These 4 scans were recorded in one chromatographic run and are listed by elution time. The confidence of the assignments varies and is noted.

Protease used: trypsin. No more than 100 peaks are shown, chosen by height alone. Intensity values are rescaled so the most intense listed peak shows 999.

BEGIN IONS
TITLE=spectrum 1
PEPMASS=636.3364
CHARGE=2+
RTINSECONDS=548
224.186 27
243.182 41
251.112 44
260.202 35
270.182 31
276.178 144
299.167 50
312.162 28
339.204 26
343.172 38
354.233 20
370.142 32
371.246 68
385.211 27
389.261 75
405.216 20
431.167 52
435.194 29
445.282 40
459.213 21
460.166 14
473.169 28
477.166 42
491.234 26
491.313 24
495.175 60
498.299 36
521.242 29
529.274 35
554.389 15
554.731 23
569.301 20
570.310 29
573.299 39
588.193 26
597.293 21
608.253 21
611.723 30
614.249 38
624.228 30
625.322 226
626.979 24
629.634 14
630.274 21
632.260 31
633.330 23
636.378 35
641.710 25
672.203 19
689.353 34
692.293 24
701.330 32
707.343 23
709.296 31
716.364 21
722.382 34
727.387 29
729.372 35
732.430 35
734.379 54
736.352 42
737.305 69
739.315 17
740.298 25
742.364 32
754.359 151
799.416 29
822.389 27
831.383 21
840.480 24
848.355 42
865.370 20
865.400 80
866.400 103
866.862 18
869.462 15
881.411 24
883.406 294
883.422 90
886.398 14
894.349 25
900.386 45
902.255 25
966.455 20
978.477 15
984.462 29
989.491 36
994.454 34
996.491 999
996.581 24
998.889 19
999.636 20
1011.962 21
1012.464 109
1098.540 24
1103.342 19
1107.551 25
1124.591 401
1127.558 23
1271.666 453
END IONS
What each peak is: 260.202 (y2 +LK) | 625.322 (y5 +SYD) | 754.359 (y6 +E) | 883.406 (y7 +E) | 996.491 (y8 +L) | 1124.591 (y9 +K) | 389.261 (b3 +FKL) | 734.379 (b6 +EES) | 1012.464 (b8 +YD) | 736.352 (y6-18) | 865.400 (y7-18) | 978.477 (y8-18) | 371.246 (b3-18) | 716.364 (b6-18) | 994.454 (b8-18) | 1107.551 (b9-18) | 459.213 (LEES internal) | 495.175 (ESYD internal)
Proposed peptide: FKLEESYDLK (confident)

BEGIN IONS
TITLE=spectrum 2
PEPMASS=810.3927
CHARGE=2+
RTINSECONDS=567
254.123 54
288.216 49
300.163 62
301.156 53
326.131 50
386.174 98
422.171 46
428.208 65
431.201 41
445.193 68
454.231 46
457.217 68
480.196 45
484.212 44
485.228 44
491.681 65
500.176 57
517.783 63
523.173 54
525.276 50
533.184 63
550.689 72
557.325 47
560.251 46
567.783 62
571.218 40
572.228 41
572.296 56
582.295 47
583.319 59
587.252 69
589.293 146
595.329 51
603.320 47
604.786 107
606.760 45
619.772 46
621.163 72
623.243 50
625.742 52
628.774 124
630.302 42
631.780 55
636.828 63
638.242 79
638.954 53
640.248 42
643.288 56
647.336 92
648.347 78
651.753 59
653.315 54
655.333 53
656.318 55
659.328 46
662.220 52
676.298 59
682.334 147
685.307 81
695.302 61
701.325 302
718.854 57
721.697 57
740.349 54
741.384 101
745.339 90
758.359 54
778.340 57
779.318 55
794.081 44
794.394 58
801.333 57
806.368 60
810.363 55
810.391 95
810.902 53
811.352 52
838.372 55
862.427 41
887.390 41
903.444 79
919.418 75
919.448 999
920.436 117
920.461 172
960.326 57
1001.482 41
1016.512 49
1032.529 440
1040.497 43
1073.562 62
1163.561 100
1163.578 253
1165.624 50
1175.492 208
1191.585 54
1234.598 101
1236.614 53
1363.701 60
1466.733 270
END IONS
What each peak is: 647.336 (y5) | 862.427 (y7 +QS) | 919.448 (y8 +G) | 1032.529 (y9 +L) | 1163.578 (y10 +M) | 582.295 (y10^2) | 1234.598 (y11 +A) | 386.174 (b4) | 701.325 (b7 +AML) | 758.359 (b8 +G) | 630.302 (y5-17) | 571.218 (b6-17) | 740.349 (b8-18) | 810.391 (p^2)
Proposed peptide: GEAQAMLGQSTEELR (fairly confident)

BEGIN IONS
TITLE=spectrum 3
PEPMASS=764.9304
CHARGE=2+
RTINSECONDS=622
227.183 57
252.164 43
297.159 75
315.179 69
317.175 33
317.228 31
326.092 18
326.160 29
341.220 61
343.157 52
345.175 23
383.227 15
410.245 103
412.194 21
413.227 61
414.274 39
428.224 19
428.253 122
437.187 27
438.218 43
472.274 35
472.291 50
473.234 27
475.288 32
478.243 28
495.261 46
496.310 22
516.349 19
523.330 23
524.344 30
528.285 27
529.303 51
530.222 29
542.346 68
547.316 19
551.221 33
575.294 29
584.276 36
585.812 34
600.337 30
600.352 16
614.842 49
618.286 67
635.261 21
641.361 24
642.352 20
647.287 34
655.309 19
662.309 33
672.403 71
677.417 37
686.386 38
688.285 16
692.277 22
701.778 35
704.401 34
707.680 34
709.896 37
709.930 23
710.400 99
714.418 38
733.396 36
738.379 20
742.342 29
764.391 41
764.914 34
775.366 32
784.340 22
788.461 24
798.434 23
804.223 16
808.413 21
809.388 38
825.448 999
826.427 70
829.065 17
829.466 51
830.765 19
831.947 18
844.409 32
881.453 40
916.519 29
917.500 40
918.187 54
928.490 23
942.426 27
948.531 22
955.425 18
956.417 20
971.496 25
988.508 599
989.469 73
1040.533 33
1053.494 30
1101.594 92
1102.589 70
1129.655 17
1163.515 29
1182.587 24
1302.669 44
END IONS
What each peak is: 414.274 (y4) | 825.448 (y8) | 413.227 (y8^2) | 988.508 (y9 +Y) | 1101.594 (y10 +L) | 1302.669 (y12 +NS) | 341.220 (b3 +LIN) | 428.253 (b4 +S) | 704.401 (b6 +LY) | 808.413 (y8-17) | 971.496 (y9-17) | 585.812 (y11-18^2) | 410.245 (b4-18) | 523.330 (b5-18) | 686.386 (b6-18) | 1102.589 (y10 M+1)
Proposed peptide: LINSLYPEGQAPVK (confident)

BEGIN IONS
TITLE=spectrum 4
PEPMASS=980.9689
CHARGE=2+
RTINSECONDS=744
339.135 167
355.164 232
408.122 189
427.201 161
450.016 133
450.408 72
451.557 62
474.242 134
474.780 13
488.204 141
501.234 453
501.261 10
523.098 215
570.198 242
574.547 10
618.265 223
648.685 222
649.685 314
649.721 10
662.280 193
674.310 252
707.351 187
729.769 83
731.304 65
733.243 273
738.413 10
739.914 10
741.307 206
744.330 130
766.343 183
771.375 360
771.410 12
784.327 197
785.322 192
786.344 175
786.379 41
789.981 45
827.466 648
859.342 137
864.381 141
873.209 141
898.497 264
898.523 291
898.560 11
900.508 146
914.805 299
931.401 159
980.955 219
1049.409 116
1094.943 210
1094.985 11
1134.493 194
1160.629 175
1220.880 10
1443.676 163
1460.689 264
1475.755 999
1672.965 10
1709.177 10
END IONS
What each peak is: 827.466 (y7) | 898.497 (y8 +A) | 1460.689 (y14) | 501.234 (b5) | 859.342 (b9) | 1443.676 (y14-17) | 771.375 (y15-18^2)
Proposed peptide: DATNVGDEGGFAPNILENK (tentative)